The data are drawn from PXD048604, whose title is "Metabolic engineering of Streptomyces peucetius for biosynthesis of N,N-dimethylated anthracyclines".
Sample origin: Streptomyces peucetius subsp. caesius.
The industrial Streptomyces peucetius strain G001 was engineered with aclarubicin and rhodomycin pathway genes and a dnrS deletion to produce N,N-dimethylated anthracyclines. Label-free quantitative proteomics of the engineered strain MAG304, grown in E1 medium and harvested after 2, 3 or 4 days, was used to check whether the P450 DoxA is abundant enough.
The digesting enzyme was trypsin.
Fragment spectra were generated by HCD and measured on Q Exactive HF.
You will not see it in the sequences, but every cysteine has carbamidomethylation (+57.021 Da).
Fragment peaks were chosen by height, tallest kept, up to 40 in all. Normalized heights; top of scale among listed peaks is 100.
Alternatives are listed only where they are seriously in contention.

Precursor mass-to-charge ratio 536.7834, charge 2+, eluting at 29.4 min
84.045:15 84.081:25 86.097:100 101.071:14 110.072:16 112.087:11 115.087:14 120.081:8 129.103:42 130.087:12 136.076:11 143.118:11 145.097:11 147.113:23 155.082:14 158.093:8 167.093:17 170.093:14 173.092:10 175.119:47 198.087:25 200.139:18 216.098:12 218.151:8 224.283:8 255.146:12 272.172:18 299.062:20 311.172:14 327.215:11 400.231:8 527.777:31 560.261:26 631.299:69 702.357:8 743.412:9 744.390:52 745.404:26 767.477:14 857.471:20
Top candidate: QSLLACQPR
Conf.: 0.99
Mods: only the fixed ones
Chemical formula: C44H77N15O14S
Theoretical neutral mass: 1071.5495 Da
Precursor error: +2.5 ppm
Matched intensity: 58%
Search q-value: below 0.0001
Measured neutral mass: 1071.552 Da
Interpreted peaks:
84.045: Imm-Q-NH3
86.097: Imm-L/I
101.071: a1
112.087: Imm-R-NH3
158.093: y1-NH3
175.119: y1
198.087: b2-H2O
216.098: b2
255.146: y2-NH3
272.172: y2
311.172: b3-H2O
400.231: y3
527.777: precursor-H2O(2+)
560.261: y4
631.299: y5
744.390: y6
857.471: y7